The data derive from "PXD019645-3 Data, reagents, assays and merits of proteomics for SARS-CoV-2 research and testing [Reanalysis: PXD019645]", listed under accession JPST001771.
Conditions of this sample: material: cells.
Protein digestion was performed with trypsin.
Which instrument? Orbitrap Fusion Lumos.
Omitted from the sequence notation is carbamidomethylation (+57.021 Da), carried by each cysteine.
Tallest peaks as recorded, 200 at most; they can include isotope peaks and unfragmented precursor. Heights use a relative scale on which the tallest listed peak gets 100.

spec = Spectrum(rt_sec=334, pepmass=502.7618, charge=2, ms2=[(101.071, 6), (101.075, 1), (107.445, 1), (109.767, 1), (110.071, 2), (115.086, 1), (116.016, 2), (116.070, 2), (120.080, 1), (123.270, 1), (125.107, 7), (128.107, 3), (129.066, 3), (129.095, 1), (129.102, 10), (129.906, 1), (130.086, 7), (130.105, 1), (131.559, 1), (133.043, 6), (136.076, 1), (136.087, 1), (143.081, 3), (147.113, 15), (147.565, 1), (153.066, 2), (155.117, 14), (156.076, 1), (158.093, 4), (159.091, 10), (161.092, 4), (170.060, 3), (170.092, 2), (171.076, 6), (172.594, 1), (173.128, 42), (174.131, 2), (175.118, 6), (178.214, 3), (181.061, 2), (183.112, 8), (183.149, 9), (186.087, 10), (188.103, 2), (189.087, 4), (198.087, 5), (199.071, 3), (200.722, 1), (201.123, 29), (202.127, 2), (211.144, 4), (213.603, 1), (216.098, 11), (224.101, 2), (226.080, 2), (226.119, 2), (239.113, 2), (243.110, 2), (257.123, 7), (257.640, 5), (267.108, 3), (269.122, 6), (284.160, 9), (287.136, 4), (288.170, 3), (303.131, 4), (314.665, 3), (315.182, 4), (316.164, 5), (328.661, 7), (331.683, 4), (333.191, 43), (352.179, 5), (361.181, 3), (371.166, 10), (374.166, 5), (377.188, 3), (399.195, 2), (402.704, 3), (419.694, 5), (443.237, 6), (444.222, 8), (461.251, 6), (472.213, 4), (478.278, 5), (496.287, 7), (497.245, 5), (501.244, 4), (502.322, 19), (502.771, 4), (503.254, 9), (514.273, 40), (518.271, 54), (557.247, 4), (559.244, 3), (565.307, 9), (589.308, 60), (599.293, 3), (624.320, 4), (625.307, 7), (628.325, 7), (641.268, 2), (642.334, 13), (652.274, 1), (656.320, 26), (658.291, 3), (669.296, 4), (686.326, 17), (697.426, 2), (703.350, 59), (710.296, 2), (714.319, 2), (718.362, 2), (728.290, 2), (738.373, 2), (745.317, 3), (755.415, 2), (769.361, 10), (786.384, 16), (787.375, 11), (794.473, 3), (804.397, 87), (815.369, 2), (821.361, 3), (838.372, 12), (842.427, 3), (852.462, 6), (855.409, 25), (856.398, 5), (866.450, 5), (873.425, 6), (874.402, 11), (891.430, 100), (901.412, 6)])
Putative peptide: LSTNAGQWK
Match confidence: 0.99
Mods: none | Theoretical neutral mass: 1003.5087 Da | Mass error: +0.4 ppm | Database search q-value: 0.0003 | Order not fixed by the main ion series: none
Annotated peaks:
- y1, 147.113
- y2, 333.191
- y3, 461.251
- y4, 518.271
- y5, 589.308
- y6, 703.350
- y6^2, 352.179
- y7, 804.397
- y7^2, 402.704
- y8, 891.430
- b2, 201.123
- y1-H2O, 129.102
- y1-NH3, 130.086
- y2-H2O, 315.182
- y2-NH3, 316.164
- y3-H2O, 443.237
- y3-NH3, 444.222
- y6-NH3, 686.326
- y7-H2O, 786.384
- y7-NH3, 787.375
- y8-H2O, 873.425
- y8-NH3, 874.402
- b2-H2O, 183.112
- b3-H2O, 284.160
- a2, 173.128
- internal-AG, 129.066
- internal-NA-CO, 158.093
- internal-ST-CO, 161.092
- internal-ST-H2O, 171.076
- internal-NA, 186.087
- internal-TN-CO, 188.103
- internal-ST, 189.087
- internal-TN-H2O, 198.087
- internal-TN, 216.098
- internal-NAG, 243.110
- internal-AGQ, 257.123
- internal-TNA-H2O, 269.122
- internal-TNA, 287.136
- internal-STN, 303.131
- internal-NAGQ, 371.166
- internal-STNA, 374.166
- Q immonium, 101.071
- W immonium, 159.091
- y1-H2O M+1, 130.105
- a2 M+1, 174.131
- b2 M+1, 202.127